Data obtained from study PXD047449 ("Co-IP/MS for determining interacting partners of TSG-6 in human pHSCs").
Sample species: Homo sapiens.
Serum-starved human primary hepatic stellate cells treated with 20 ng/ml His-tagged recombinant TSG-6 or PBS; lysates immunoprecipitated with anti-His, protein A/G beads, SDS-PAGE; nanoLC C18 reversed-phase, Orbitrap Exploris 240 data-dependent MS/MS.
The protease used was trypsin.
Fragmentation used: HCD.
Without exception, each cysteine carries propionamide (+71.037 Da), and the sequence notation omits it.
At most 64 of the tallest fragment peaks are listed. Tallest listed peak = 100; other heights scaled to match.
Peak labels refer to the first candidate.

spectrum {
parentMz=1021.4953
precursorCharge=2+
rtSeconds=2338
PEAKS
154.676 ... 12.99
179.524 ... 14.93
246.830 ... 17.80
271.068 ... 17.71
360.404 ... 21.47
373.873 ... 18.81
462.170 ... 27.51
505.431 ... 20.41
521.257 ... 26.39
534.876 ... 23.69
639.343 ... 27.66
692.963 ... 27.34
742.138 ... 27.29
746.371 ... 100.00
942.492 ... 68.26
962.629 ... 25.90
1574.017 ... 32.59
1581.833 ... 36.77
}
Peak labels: b5+ 462.170 | y5+ 521.257 | y7+ 746.371 | y9+ 942.492
Matches:
  M[Oxidation]GGEAPELALDPVPQDASTK: 0.60
  something else: 0.40